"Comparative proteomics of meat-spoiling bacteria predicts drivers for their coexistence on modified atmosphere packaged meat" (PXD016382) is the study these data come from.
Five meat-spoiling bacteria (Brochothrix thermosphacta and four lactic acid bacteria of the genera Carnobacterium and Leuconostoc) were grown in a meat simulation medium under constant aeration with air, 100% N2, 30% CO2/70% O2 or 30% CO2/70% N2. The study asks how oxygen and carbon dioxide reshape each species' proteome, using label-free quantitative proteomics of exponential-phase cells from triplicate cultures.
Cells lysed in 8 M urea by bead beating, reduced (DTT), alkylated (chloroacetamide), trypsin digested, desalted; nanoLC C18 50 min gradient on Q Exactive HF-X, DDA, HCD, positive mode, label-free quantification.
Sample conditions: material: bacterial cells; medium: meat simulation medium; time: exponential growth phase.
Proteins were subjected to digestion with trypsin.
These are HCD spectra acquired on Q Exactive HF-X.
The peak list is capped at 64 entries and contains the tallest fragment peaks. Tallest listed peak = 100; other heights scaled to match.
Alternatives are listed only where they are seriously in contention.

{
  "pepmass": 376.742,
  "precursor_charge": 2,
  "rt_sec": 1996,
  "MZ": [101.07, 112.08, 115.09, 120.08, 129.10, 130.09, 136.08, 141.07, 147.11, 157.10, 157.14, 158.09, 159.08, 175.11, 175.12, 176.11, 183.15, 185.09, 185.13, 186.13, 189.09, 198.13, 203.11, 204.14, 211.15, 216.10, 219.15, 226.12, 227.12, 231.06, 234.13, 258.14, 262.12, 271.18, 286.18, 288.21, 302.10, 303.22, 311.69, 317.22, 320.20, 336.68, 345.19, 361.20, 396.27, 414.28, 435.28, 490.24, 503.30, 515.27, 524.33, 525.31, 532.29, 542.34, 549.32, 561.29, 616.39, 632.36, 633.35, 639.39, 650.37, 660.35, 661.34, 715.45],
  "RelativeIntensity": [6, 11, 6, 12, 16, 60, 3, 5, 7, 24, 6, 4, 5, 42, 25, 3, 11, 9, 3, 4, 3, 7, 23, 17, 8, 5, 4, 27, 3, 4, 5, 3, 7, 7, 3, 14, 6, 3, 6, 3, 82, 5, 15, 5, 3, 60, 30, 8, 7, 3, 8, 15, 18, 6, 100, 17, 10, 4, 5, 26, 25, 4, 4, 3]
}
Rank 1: LPQPIGK
Certainty: very strong, 99%
Not ruled out: none found
Chemical formula: C35H61N9O9; Monoisotopic mass: 751.4592 Da; Intensity explained: 37%; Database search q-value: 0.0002; Precursor neutral mass: 751.469 Da; Order not fixed by the main ion series: none
Assignments: 320.20 y6 2+; 130.09 y1-NH3; 414.28 y4; 639.39 y6; 204.14 y2; 129.10 y1-H2O; 525.31 y5-NH3; 183.15 a2; 211.15 b2; 147.11 y1; 542.34 y5; 311.69 y6-NH3 2+; 101.07 imm. Q; 186.13 y2-H2O; 317.22 y3